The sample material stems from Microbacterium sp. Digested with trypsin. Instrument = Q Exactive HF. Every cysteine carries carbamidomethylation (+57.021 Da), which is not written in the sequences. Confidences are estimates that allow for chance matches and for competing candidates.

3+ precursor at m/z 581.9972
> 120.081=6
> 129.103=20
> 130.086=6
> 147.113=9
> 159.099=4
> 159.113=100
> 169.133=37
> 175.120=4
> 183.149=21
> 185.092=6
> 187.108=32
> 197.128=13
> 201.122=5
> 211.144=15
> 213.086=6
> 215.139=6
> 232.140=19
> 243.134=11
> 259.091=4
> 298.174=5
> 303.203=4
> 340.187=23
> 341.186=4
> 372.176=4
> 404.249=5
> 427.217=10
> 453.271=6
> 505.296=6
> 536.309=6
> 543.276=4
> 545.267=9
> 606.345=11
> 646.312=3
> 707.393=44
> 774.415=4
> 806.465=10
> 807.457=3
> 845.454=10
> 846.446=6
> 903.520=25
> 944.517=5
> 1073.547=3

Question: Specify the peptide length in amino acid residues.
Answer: A total of 17 residues.

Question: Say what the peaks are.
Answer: 147.113 = y1 +K; 303.203 = y3 +GV; 404.249 = y4 +T; 505.296 = y5 +T; 606.345 = y6 +T; 707.393 = y7 +T; 806.465 = y8 +V; 903.520 = y9 +P; 187.108 = b2 +VS; 129.103 = y1-H2O; 130.086 = y1-NH3; 159.113 = a2; 169.133 = int PV-CO; 183.149 = int PI-CO; 185.092 = int SP; 197.128 = int PV; 201.122 = int VT; 211.144 = int PI; 215.139 = int IT; 243.134 = int IE; 298.174 = int SPI; 340.187 = int PIE; 427.217 = int SPIE; 453.271 = int PIEI

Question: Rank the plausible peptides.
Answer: VSPIEITTPVTTTTGVK
Probability correct: 0.99
Competing matches: none
Probable second peptide in the scan: SVEELLEVAKTPTDGR/3 at m/z 581.97, with 175.120 = y1; 232.140 = y2; 545.267 = y5; 646.312 = y6; 774.415 = y7; 944.517 = y9